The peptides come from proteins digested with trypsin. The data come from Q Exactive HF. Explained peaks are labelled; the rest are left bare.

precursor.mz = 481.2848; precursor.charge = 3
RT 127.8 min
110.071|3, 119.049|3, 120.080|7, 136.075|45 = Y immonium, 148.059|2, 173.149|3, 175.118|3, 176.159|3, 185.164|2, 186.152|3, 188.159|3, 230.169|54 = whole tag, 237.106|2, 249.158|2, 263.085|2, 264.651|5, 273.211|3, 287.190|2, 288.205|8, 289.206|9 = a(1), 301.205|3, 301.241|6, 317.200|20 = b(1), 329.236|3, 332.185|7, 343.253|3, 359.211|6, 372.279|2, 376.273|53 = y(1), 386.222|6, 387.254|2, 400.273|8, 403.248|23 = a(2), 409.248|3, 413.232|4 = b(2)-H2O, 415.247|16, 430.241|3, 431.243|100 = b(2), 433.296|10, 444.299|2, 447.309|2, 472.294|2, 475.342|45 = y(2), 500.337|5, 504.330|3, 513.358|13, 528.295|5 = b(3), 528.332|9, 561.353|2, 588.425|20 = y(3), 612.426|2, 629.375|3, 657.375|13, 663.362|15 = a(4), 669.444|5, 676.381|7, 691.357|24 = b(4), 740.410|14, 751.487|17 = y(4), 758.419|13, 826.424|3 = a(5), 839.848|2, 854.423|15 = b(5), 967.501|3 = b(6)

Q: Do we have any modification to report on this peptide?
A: Yes. To report: a TMT 6/10/11-plex tag on the N-terminus and a TMT 6/10/11-plex tag on K8.

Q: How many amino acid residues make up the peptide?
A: Peptide length = 8 residues.

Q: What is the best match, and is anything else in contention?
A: (+229.16)-SNPYYIVK(+229.16) (high, 99%)

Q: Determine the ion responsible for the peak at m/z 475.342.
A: Identity of m/z 475.342: y(2) - the last 2 residues (VK), charge 1+.

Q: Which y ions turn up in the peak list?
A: y1, y2, y3 and y4.

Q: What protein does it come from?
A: Structural maintenance of chromosomes protein 3 (Smc3, Q9CW03, Mus musculus), residues 133 to 140; number of other genes with the same peptide: 2.

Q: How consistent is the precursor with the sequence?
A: The theoretical m/z is 481.2867, which gives an error of -3.9 ppm.